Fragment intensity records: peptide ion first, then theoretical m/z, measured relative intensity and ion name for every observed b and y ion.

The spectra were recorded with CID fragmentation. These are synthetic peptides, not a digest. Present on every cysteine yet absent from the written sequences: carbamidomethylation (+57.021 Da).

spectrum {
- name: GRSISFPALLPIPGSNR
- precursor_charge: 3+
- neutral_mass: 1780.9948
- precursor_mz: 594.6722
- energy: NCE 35
# Product m/z  intensity  label
175.119  1  y(1)
214.130  1  b(2)
217.111  1  y(4)²⁺
251.143  1  b(5)²⁺
265.638  10  y(5)²⁺
289.162  1  y(2)
301.162  1  b(3)
322.180  1  y(6)²⁺
370.706  30  y(7)²⁺
373.203  1  b(7)²⁺
376.194  1  y(3)
408.722  2  b(8)²⁺
414.246  1  b(4)
427.248  10  y(8)²⁺
433.215  2  y(4)
465.264  14  b(9)²⁺
483.790  1  y(9)²⁺
501.278  1  b(5)
519.309  1  y(10)²⁺
521.806  81  b(10)²⁺
530.268  34  y(5)
567.835  2  y(11)²⁺
570.332  4  b(11)²⁺
626.874  11  b(12)²⁺
641.369  1  y(12)²⁺
643.352  2  y(6)
648.346  2  b(6)
675.401  1  b(13)²⁺
684.885  1  y(13)²⁺
703.911  1  b(14)²⁺
740.405  100  y(7)
741.427  44  y(14)²⁺
745.399  1  b(7)
747.427  1  b(15)²⁺
784.943  1  y(15)²⁺
804.449  1  b(16)²⁺
816.436  2  b(8)
853.489  4  y(8)
862.994  1  y(16)²⁺
929.520  10  b(9)
966.573  1  y(9)
1037.610  1  y(10)
1042.604  16  b(10)
1134.663  1  y(11)
1139.657  1  b(11)
1252.741  2  b(12)
}

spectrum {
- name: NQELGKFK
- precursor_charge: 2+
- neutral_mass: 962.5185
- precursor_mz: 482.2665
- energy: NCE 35
# Product m/z  intensity  label
147.113  4  y(1)
240.152  1  y(4)²⁺
243.109  32  b(2)
294.181  29  y(2)
296.694  1  y(5)²⁺
335.680  1  b(6)²⁺
361.216  1  y(6)²⁺
372.151  28  b(3)
409.214  10  b(7)²⁺
422.276  7  y(3)
425.245  17  y(7)²⁺
479.298  1  y(4)
485.235  2  b(4)
542.257  3  b(5)
592.382  47  y(5)
670.352  5  b(6)
721.424  100  y(6)
817.420  13  b(7)
849.483  2  y(7)
}

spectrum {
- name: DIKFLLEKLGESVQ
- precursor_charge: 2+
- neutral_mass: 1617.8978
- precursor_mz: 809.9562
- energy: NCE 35
# Product m/z  intensity  label
229.118  1  b(2)
246.145  4  y(2)
333.177  5  y(3)
357.213  7  b(3)
430.250  1  b(7)²⁺
445.235  1  y(8)²⁺
462.219  5  y(4)
494.297  1  b(8)²⁺
501.777  3  y(9)²⁺
504.282  40  b(4)
519.241  13  y(5)
550.839  1  b(9)²⁺
558.319  1  y(10)²⁺
579.350  3  b(10)²⁺
617.366  53  b(5)
631.853  26  y(11)²⁺
632.325  30  y(6)
643.871  11  b(11)²⁺
687.387  16  b(12)²⁺
695.901  58  y(12)²⁺
730.450  55  b(6)
736.922  45  b(13)²⁺
752.443  97  y(13)²⁺
760.420  64  y(7)
859.492  51  b(7)
889.463  85  y(8)
987.587  35  b(8)
1002.547  100  y(9)
1100.671  59  b(9)
1115.631  78  y(10)
1157.693  26  b(10)
1262.699  72  y(11)
1286.735  42  b(11)
1373.767  15  b(12)
1390.794  3  y(12)
1472.836  28  b(13)
}

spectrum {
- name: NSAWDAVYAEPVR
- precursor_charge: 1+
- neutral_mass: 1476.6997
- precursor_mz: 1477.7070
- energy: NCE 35
# Product m/z  intensity  label
459.199  1  b(4)
500.283  1  y(4)
571.320  2  y(5)
645.263  1  b(6)
734.383  2  y(6)
744.331  1  b(7)
833.452  1  y(7)
904.489  100  y(8)
907.394  1  b(8)
978.432  1  b(9)
1019.516  4  y(9)
1107.474  2  b(10)
1205.595  1  y(10)
1276.632  5  y(11)
1303.595  1  b(12)
1363.664  3  y(12)
}

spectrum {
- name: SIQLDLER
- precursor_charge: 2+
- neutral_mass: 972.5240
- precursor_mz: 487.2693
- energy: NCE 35
# Product m/z  intensity  label
175.119  2  y(1)
201.123  28  b(2)
266.640  1  y(4)²⁺
304.162  9  y(2)
323.182  1  y(5)²⁺
329.182  25  b(3)
387.211  100  y(6)²⁺
417.246  9  y(3)
442.266  12  b(4)
443.753  3  y(7)²⁺
532.273  26  y(4)
557.293  6  b(5)
645.357  51  y(5)
670.377  3  b(6)
773.415  95  y(6)
799.420  4  b(7)
}

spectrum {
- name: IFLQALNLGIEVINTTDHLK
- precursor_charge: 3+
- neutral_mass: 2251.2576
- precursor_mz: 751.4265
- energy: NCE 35
# Product m/z  intensity  label
260.197  1  y(2)
261.160  9  b(2)
307.169  1  y(5)²⁺
374.244  3  b(3)
397.256  1  y(3)
414.714  2  y(7)²⁺
471.256  1  y(8)²⁺
502.302  2  b(4)
512.283  1  y(4)
520.790  1  y(9)²⁺
573.340  4  b(5)
585.312  2  y(10)²⁺
613.330  1  y(5)
641.854  1  y(11)²⁺
670.364  9  y(12)²⁺
686.424  5  b(6)
714.378  7  y(6)
726.906  3  y(13)²⁺
783.928  16  y(14)²⁺
800.466  1  b(7)
828.421  3  y(7)
840.470  33  y(15)²⁺
875.989  50  y(16)²⁺
913.551  1  b(8)
970.572  2  b(9)
997.041  100  b(18)²⁺
1040.573  1  y(9)
1053.583  2  b(19)²⁺
1083.656  1  b(10)
1169.616  1  y(10)
1212.699  1  b(11)
1282.700  1  y(11)
1311.767  1  b(12)
1339.722  1  y(12)
1452.806  1  y(13)
1538.894  1  b(14)
1566.849  1  y(14)
}

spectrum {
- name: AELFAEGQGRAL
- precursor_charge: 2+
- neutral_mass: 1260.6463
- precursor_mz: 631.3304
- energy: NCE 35
# Product m/z  intensity  label
201.087  10  b(2)
203.139  8  y(2)
301.174  1  y(6)²⁺
314.171  19  b(3)
359.240  8  y(3)
401.214  3  y(8)²⁺
416.262  42  y(4)
461.239  16  b(4)
474.749  5  y(9)²⁺
530.265  79  b(10)²⁺
531.291  37  y(10)²⁺
532.277  18  b(5)
544.320  13  y(5)
565.783  100  b(11)²⁺
595.812  2  y(11)²⁺
601.342  60  y(6)
661.319  25  b(6)
718.341  7  b(7)
730.384  39  y(7)
801.421  49  y(8)
846.399  19  b(8)
903.421  5  b(9)
948.490  26  y(9)
1059.522  30  b(10)
1061.574  8  y(10)
1130.559  3  b(11)
1190.616  1  y(11)
}

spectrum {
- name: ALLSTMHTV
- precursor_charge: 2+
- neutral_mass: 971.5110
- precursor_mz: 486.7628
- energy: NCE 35
# Product m/z  intensity  label
185.128  37  b(2)
219.134  6  y(2)
244.120  12  y(4)²⁺
298.213  27  b(3)
338.160  4  y(6)²⁺
356.193  17  y(3)
385.245  24  b(4)
394.702  75  y(7)²⁺
428.223  34  b(8)²⁺
451.244  19  y(8)²⁺
486.292  1  b(5)
487.233  1  y(4)
588.281  22  y(5)
617.333  3  b(6)
675.313  76  y(6)
754.392  7  b(7)
788.397  100  y(7)
855.439  6  b(8)
901.481  1  y(8)
}

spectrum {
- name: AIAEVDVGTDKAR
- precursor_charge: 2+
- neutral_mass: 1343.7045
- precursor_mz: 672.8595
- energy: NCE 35
# Product m/z  intensity  label
246.156  3  y(2)
256.166  7  b(3)
324.177  1  y(6)²⁺
373.711  3  y(7)²⁺
374.251  24  y(3)
385.208  16  b(4)
431.225  2  y(8)²⁺
480.759  16  y(9)²⁺
484.277  9  b(5)
489.278  6  y(4)
545.280  18  y(10)²⁺
550.285  1  b(11)²⁺
580.799  100  y(11)²⁺
590.326  10  y(5)
599.304  31  b(6)
637.341  9  y(12)²⁺
647.347  72  y(6)
698.372  9  b(7)
746.416  79  y(7)
755.393  3  b(8)
856.441  1  b(9)
861.442  72  y(8)
960.511  39  y(9)
971.468  5  b(10)
1089.553  11  y(10)
1099.563  1  b(11)
1160.591  19  y(11)
1170.600  4  b(12)
}